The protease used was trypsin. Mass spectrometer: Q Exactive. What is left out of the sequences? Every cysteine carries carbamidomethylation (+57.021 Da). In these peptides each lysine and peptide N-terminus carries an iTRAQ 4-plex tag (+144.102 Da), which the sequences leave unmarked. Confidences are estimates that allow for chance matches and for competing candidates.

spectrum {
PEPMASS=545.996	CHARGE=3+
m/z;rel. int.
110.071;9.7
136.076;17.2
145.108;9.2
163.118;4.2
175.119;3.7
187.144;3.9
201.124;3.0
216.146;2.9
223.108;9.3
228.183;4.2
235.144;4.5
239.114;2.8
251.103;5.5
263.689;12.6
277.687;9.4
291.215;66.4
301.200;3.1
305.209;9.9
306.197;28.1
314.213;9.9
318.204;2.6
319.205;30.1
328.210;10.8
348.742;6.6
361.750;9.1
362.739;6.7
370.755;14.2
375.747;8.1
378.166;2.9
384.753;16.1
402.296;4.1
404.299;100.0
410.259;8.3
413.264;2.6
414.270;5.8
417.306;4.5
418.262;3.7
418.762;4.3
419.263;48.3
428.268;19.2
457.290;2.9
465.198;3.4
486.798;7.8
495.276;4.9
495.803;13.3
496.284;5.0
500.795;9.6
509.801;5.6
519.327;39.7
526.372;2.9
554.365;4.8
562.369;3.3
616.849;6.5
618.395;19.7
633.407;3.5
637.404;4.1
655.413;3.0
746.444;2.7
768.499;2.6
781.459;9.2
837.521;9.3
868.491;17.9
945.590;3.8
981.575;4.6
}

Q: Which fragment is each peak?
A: 291.215 = y1+ | 404.299 = y2+ | 519.327 = y3+ | 618.395 = y4+ | 781.459 = y5+ | 868.491 = y6+ | 981.575 = y7+ | 417.306 = b1+ | 554.365 = b2+ | 277.687 = b2++ | 655.413 = b3+ | 328.210 = b3++ | 768.499 = b4+ | 384.753 = b4++ | 428.268 = b5++ | 509.801 = b6++ | 616.849 = b8++ | 637.404 = b3-H2O+ | 319.205 = b3-H2O++ | 375.747 = b4-H2O++ | 837.521 = b5-H2O+ | 419.263 = b5-H2O++ | 500.795 = b6-H2O++ | 526.372 = a2+ | 201.124 = int. LS | 223.108 = int. SY-CO | 239.114 = int. HT | 251.103 = int. SY | 378.166 = int. YVD | 465.198 = int. SYVD | 110.071 = imm. H | 136.076 = imm. Y | 145.108 = intact tag

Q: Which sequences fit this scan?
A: KHTLSYVDIK - very strong

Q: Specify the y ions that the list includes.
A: y1, y2, y3, y4, y5, y6 and y7.

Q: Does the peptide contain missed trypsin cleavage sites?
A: 1, C-terminal to K1.

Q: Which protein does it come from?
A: Succinate dehydrogenase [ubiquinone] flavoprotein subunit, mitochondrial (Sdha, Q8K2B3), residues 624 to 633.

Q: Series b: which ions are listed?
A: b1, b2, b3, b4, b5, b6 and b8.